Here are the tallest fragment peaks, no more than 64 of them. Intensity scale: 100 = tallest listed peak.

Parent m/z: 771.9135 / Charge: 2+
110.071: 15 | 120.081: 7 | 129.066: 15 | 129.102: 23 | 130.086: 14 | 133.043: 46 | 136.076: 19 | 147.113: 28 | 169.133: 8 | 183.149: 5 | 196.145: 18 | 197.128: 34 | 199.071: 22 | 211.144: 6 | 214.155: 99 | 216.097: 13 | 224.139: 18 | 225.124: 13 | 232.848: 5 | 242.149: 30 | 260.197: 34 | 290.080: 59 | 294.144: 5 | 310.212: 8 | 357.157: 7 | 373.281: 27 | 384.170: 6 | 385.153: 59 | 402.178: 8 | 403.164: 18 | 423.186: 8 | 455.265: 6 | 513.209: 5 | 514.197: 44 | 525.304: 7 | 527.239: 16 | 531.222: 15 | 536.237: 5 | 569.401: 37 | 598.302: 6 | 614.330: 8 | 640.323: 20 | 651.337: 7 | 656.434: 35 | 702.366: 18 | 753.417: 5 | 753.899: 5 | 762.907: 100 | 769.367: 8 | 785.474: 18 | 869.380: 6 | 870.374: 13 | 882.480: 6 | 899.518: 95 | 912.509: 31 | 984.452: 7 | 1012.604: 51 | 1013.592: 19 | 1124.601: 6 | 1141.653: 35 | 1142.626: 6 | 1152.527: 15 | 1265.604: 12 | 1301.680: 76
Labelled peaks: 147.113 y1 | 260.197 y2 | 373.281 y3 | 569.401 y5 | 656.434 y6 | 785.474 y7 | 899.518 y8 | 1012.604 y9 | 1141.653 y10 | 1301.680 y11 | 651.337 y11++ | 242.149 b2 | 402.178 b3 | 531.222 b4 | 129.102 y1-H2O | 130.086 y1-NH3 | 224.139 b2-H2O | 225.124 b2-NH3 | 384.170 b3-H2O | 385.153 b3-NH3 | 513.209 b4-H2O | 514.197 b4-NH3 | 869.380 b7-H2O | 870.374 b7-NH3 | 1152.527 b10-H2O | 214.155 a2 | 762.907 prec-H2O++ | 169.133 int(PV-CO) | 197.128 int(PV) | 290.080 int(C(+57.02)E) | 310.212 int(PVL) | 403.164 int(IC(+57.02)E) | 133.043 Imm-C(cam)
Best hit: QIC(+57.02)EINESPVLLK
How sure: 99%
Modifications: carbamidomethylation on C3
Calculated mass: 1541.8123 Da
Bonds covered: 10 of 12
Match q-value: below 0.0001
Measured neutral mass: 1541.812 Da

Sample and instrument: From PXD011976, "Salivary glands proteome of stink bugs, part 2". The sample derives from Nezara viridula. Conditions of this sample: material: salivary glands; sex and stage: mature female; extract: soluble protein extract, trypsin digest. Digestion enzyme: trypsin. Instrument for these spectra: Q Exactive Plus.